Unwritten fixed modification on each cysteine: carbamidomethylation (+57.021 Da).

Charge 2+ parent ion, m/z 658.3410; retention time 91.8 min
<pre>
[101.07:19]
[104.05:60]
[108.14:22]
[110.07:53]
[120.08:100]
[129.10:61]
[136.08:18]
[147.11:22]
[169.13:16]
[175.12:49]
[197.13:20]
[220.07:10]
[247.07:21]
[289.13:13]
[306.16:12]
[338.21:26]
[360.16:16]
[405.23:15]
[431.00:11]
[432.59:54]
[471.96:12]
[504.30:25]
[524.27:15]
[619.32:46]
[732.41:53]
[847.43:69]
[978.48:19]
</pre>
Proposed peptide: [Gln->pyro-Glu]-QLLMDLDVVMR
Confidence in the match: 0.99
Not ruled out: n/a
PTMs: cyclisation to pyroglutamate on the N-terminus
Precursor error: -0.1 ppm
Matched intensity: 52%
Cleavages seen: 8 of 10
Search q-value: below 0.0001
Source protein: Dual specificity mitogen-activated protein kinase kinase 4 (Map2k4, P47809)
Residues whose order the peaks leave open: Q1-L3
Annotated peaks: 101.07 [immonium Q], 104.05 [immonium M], 175.12 [y1+], 197.13 [a2+], 247.07 [internal MD], 289.13 [y2-NH3+], 306.16 [y2+], 338.21 [b3+], 405.23 [y3+], 504.30 [y4+], 619.32 [y5+], 732.41 [y6+], 847.43 [y7+], 978.48 [y8+]

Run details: Material from Mus musculus was analysed. Sample conditions: strain: C57BL/6J; material: hippocampus; time: 7 days after status epilepticus induction. Proteolysis: trypsin. Spectra from Q Exactive.